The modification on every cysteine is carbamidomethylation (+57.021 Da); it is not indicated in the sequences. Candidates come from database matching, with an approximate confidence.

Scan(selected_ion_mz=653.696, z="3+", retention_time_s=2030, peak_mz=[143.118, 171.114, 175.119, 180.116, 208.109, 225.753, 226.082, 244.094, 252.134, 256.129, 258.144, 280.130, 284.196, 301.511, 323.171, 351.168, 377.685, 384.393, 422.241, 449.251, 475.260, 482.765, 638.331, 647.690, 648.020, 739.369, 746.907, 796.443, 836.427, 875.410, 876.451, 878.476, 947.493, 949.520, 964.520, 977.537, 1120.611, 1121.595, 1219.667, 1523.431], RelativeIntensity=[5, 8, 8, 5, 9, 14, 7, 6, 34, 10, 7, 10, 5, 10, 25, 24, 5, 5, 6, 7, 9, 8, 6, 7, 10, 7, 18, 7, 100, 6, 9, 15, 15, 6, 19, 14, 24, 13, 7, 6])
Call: QPAAVTATVGVKPTYGGVSR
Estimated confidence: very high
Molecular formula: C86H143N25O27; Monoisotopic mass: 1958.0585 Da; Intensity explained: 67%; Bond coverage: 10 of 19; Order not shown by the fragments: Q1-A4, T6-T8, G10-V11, G16-S19
Peak identities: 143.12 = internal-AV-CO, 171.11 = internal-AV, 175.12 = y1, 208.11 = b2-H2O, 258.14 = internal-TVG, 280.13 = b3-NH3, 351.17 = b4-NH3, 449.25 = b5-H2O, 475.26 = y5, 482.77 = y9^2+, 638.33 = y6, 647.69 = p-H2O^3+, 648.02 = p-NH3^3+, 739.37 = y7, 746.91 = y15^2+, 796.44 = y16^2+, 836.43 = y8, 878.48 = b10-H2O, 947.49 = y9-NH3, 964.52 = y9, 977.54 = b11-H2O, 1120.61 = y11, 1219.67 = y12

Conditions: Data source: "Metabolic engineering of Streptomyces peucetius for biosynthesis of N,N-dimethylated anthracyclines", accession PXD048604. Source organism: Streptomyces peucetius subsp. caesius. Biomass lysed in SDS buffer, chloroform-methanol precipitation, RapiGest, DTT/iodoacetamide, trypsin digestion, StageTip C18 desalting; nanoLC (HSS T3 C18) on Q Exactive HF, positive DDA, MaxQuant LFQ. The enzyme used for digestion was trypsin. Fragment spectra were generated by HCD and measured on Q Exactive HF.